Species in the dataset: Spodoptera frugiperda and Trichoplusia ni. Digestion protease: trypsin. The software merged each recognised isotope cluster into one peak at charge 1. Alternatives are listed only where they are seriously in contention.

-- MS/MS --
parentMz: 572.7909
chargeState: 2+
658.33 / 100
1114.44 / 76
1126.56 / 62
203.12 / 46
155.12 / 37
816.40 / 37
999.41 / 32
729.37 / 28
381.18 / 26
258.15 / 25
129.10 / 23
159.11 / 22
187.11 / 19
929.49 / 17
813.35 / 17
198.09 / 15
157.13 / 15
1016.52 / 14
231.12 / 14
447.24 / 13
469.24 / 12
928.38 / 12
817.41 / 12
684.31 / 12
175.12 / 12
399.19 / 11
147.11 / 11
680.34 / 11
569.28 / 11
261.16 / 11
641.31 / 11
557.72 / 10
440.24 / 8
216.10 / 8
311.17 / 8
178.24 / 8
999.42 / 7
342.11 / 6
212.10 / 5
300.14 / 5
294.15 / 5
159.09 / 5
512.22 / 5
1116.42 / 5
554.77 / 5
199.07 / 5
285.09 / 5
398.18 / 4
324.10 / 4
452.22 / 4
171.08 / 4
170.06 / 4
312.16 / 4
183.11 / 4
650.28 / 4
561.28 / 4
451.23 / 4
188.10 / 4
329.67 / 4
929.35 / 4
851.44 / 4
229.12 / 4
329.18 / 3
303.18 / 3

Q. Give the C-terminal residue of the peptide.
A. Lysine (K).

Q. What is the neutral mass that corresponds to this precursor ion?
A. 1143.567 Da [(m/z − 1.00728) × 2].

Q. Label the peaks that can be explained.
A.
658.33	y5
816.40	y7
729.37	y6
129.10	y1-H2O
929.49	y8
198.09	b2-H2O
1016.52	y9
447.24	y3
469.24	b5-H2O
399.19	b4-NH3
147.11	y1
680.34	b7-H2O
261.16	y2
641.31	y5-NH3
216.10	b2
311.17	b3-H2O
159.09	immonium W
512.22	internal PNWN
199.07	b2-NH3
398.18	internal PNW
312.16	b3-NH3
561.28	y4
188.10	a2
329.67	y5^2
329.18	b3

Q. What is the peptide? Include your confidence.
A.
- QSLSAPNWNK (99%)

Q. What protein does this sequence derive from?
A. O-acyltransferase (LOC118273106, A0A9R0D9Y4, Spodoptera frugiperda), residues 211 to 220 (other genes whose proteins hold it: 1).